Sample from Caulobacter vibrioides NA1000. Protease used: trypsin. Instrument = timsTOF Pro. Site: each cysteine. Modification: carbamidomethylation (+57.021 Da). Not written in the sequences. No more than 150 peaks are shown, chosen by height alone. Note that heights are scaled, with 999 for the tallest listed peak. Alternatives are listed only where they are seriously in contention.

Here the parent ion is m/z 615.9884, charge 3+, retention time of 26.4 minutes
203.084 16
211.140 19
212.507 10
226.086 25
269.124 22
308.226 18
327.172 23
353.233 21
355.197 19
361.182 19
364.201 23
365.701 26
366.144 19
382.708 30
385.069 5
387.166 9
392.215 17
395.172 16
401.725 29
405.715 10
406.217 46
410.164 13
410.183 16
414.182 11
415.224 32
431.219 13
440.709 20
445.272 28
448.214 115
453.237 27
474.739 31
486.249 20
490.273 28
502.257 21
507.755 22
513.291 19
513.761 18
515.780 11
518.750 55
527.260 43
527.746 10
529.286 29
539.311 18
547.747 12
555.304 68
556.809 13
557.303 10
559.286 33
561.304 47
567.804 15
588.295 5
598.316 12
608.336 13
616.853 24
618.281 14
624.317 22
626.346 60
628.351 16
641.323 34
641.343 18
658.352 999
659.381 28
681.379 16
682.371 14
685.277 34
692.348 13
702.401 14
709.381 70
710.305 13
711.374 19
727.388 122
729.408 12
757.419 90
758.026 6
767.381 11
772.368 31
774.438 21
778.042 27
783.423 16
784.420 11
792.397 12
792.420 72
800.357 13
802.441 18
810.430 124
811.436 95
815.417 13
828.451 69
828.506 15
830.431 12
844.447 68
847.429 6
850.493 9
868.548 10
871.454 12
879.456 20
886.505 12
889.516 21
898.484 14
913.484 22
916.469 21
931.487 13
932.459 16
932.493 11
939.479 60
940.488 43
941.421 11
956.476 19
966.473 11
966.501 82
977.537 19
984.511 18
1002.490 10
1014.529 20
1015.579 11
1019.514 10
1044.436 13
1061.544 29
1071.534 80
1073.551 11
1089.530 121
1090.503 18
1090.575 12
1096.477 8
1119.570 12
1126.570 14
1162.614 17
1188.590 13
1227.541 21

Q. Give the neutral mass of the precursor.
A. In daltons, 1844.943, from (m/z − 1.00728) × 3.

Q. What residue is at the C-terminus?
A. The residue is arginine (R).

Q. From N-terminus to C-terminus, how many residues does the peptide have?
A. 18 residues in total.

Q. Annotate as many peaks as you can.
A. 203.084 MA internal, 353.233 b(3), 355.197 b(7)-H2O++, 361.182 y(3), 364.201 b(7)++, 405.715 b(8)-H2O++, 406.217 b(8)-NH3++, 448.214 y(4), 555.304 b(5), 561.304 y(5), 608.336 b(6)-H2O, 626.346 b(6), 641.323 y(6)-NH3, 658.352 y(6), 709.381 b(7)-H2O, 727.388 b(7), 757.419 y(7), 810.430 b(8)-H2O, 811.436 b(8)-H2O 13C, 828.451 b(8), 844.447 y(8), 913.484 y(9)-H2O, 931.487 y(9), 932.493 y(9) 13C, 984.511 b(10)-H2O, 1002.490 b(10), 1061.544 a(11), 1071.534 b(11)-H2O, 1089.530 b(11), 1119.570 y(11), 1188.590 b(12)

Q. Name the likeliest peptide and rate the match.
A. RPVMAATTSSSVPLSGER
Confidence: 99%

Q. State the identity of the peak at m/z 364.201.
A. m/z 364.201, ion b(7)++, the first 7 residues (RPVMAAT), charge 2+.

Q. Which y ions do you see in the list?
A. y3, y4, y5, y6, y7, y8, y9 and y11.

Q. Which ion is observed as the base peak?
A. m/z 658.352 represents y(6), namely the last 6 residues (PLSGER), charge 1+.

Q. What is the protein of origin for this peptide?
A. Protease HtpX homolog (htpX, B8H051), residues 294 to 311.